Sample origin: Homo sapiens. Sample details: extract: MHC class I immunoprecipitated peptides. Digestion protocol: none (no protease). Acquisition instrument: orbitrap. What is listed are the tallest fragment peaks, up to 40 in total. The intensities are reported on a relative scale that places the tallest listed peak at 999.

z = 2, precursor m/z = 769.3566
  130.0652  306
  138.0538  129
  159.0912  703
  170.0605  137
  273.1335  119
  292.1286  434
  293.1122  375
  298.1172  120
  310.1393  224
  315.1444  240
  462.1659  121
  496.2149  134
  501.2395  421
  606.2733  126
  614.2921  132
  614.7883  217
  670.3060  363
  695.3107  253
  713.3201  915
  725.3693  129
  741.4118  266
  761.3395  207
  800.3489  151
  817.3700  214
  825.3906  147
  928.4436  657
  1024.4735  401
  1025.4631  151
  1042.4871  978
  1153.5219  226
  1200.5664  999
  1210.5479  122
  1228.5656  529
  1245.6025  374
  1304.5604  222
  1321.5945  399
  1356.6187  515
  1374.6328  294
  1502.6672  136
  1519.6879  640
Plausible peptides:
* ETNRPDSKNWQY	very strong
Mods: none
Formula: C66H96N20O23
Calculated monoisotopic mass: 1536.6957 Da
Precursor mass error: +1.9 ppm
Explained intensity: 68%
Bond coverage: 7 of 11
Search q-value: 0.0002
Protein match: 26S proteasome non-ATPase regulatory subunit 6 (PSMD6, Q15008)
Location: 355-366
Protein's organism: Homo sapiens
Precursor neutral mass: 1536.699 Da
Fragment annotation:
  130.0652  306 = n/a
  138.0538  129 = n/a
  159.0912  703 = W immonium
  170.0605  137 = n/a
  273.1335  119 = n/a
  292.1286  434 = y2-H2O
  293.1122  375 = y2-NH3
  298.1172  120 = n/a
  310.1393  224 = y2
  315.1444  240 = internal-WQ
  462.1659  121 = n/a
  496.2149  134 = y3
  501.2395  421 = b4
  606.2733  126 = b10-NH3(2+)
  614.2921  132 = n/a
  614.7883  217 = b10(2+)
  670.3060  363 = b11-NH3(2+)
  695.3107  253 = b6-H2O
  713.3201  915 = b6
  725.3693  129 = n/a
  741.4118  266 = n/a
  761.3395  207 = n/a
  800.3489  151 = b7
  817.3700  214 = n/a
  825.3906  147 = y6
  928.4436  657 = b8
  1024.4735  401 = b9-H2O
  1025.4631  151 = b9-NH3
  1042.4871  978 = b9
  1153.5219  226 = n/a
  1200.5664  999 = a10
  1210.5479  122 = b10-H2O
  1228.5656  529 = b10
  1245.6025  374 = n/a
  1304.5604  222 = n/a
  1321.5945  399 = n/a
  1356.6187  515 = b11
  1374.6328  294 = n/a
  1502.6672  136 = n/a
  1519.6879  640 = n/a